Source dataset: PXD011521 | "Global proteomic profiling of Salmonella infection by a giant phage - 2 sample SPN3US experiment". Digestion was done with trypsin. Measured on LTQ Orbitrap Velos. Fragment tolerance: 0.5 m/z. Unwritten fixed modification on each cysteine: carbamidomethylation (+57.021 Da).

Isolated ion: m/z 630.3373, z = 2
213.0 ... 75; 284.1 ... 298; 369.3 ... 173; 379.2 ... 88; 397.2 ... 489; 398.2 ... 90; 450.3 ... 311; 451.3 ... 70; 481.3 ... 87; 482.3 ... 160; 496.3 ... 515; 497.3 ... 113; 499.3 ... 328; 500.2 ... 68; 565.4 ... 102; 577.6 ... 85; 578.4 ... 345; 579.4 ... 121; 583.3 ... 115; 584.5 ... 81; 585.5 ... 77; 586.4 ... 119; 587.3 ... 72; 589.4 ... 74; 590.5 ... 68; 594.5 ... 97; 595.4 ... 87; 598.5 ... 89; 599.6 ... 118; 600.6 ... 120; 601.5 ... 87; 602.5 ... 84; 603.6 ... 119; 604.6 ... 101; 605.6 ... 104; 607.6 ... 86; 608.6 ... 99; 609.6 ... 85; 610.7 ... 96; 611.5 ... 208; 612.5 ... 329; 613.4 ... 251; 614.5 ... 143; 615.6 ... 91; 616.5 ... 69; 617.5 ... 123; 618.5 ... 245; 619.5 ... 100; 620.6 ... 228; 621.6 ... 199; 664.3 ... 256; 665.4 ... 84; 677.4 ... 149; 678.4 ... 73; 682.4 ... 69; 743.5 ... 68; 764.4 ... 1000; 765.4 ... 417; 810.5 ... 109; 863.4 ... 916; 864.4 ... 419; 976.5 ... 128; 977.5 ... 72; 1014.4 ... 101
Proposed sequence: [Delta:H(2)C(2)]-EGAIVSVQGFAR [90%]
Mods: an acetaldehyde adduct on the N-terminus
Theoretical neutral mass: 1258.6670 Da
Error: -5.5 ppm
Explained intensity: 59%
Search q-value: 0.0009
Observed mass: 1258.660 Da
Order taken from the database: E1-G2, G9-F10, A11-R12
Matched peaks:
213.0  b2
284.1  b3
369.3  a4
379.2  b4-H2O
397.2  b4
398.2  b4 iso1
450.3  y4
451.3  y4 iso1
496.3  b5
497.3  b5 iso1
565.4  b6-H2O
578.4  y5
579.4  y5 iso1
583.3  b6
664.3  b7-H2O
665.4  b7-H2O iso1
677.4  y6
678.4  y6 iso1
682.4  b7
764.4  y7
765.4  y7 iso1
810.5  b8
863.4  y8
864.4  y8 iso1
976.5  y9
977.5  y9 iso1
1014.4  b10